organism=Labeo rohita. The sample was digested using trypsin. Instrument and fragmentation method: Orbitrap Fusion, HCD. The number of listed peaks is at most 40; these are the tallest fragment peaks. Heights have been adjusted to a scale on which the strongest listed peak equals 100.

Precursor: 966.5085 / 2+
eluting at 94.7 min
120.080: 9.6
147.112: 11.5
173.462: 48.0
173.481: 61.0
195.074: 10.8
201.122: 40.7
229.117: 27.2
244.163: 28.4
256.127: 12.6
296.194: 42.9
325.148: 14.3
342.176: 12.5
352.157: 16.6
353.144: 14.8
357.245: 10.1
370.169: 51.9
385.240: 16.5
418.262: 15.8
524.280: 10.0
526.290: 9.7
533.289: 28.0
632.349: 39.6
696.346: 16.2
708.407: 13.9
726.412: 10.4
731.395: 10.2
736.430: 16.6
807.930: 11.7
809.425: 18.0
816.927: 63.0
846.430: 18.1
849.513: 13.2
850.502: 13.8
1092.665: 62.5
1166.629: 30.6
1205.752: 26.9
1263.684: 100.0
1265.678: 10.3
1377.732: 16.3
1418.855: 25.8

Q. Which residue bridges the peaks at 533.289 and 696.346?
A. Subtraction gives 163.057, which matches the residue mass of tyrosine (Y) (163.063).

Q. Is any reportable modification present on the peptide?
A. Yes, deamidation on N14.

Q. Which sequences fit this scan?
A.
1. DLAPGTNPPFLLYN(deam)GTLK - 99%

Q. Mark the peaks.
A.
120.080 Imm-F
147.112 y1
201.122 a2
229.117 b2
256.127 internal PGT
342.176 internal PPF
370.169 internal PGTN
418.262 y4
526.290 y9-H2O^2+
533.289 y5
632.349 y11^2+
696.346 y6
807.930 y15-H2O^2+
809.425 y7
816.927 y15^2+
1166.629 y10
1263.684 y11
1377.732 y12

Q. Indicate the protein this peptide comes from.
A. Chloride intracellular channel protein (ROHU_032303, A0A498LIJ7), residues 62 to 79.

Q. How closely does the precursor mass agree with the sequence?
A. Referenced to the computed m/z of 966.5093, the error is -0.8 ppm.

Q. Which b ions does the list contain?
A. b2.